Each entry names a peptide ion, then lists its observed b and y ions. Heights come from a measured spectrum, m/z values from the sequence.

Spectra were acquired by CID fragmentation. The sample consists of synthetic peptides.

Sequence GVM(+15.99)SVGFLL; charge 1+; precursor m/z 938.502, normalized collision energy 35
- [807.407, 100] (b8)
- [694.323, 37] (b7)
- [782.412, 7] (y7)
- [490.233, 6] (b5)
- [635.376, 5] (y6)
- [547.254, 4] (b6)
- [548.344, 3] (y5)
- [304.133, 3] (b3)
- [391.165, 1] (b4)
- [449.276, 1] (y4)
- [392.254, 1] (y3)
- [881.480, 1] (y8)

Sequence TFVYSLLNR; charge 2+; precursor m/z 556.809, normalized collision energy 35
- [864.494, 100] (y7)
- [765.425, 91] (y6)
- [249.123, 50] (b2)
- [602.362, 39] (y5)
- [348.192, 32] (b3)
- [402.246, 21] (y3)
- [511.255, 15] (b4)
- [289.162, 14] (y2)
- [515.330, 12] (y4)
- [711.371, 10] (b6)
- [824.455, 10] (b7)
- [432.751, 8] (y7++)
- [598.287, 4] (b5)
- [938.498, 2] (b8)
- [175.119, 1] (y1)
- [506.285, 1] (y8++)
- [1011.562, 1] (y8)
- [383.216, 1] (y6++)

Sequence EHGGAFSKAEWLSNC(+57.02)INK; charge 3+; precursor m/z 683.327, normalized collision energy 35
- [891.436, 100] (y16++)
- [648.313, 63] (y5)
- [735.345, 55] (y6)
- [848.429, 21] (y7)
- [885.421, 20] (b9)
- [657.317, 18] (b12++)
- [798.896, 17] (y13++)
- [894.412, 14] (b16++)
- [862.925, 14] (y15++)
- [1034.509, 12] (y8)
- [725.361, 7] (y12++)
- [600.775, 7] (b11++)
- [582.279, 7] (y9++)
- [534.270, 7] (y4)
- [517.758, 7] (y8++)
- [267.109, 6] (b2)
- [599.257, 6] (b6)
- [507.736, 6] (b10++)
- [261.156, 6] (y2)
- [959.965, 6] (y17++)
- [834.414, 5] (y14++)
- [837.870, 4] (b15++)
- [374.240, 4] (y3)
- [617.798, 3] (y10++)
- [1163.551, 3] (y9)
- [814.384, 3] (b8)
- [1234.589, 3] (y10)
- [757.855, 3] (b14++)
- [452.189, 2] (b5)
- [1014.464, 2] (b10)
- [324.130, 2] (b3)
- [324.660, 2] (y5++)
- [381.152, 2] (b4)
- [300.132, 2] (b6++)
- [443.214, 2] (b9++)
- [368.176, 1] (y6++)
- [1200.543, 1] (b11)
- [1313.627, 1] (b12)
- [686.289, 1] (b7)
- [1449.715, 1] (y12)
- [1674.733, 1] (b15)
- [1514.702, 1] (b14)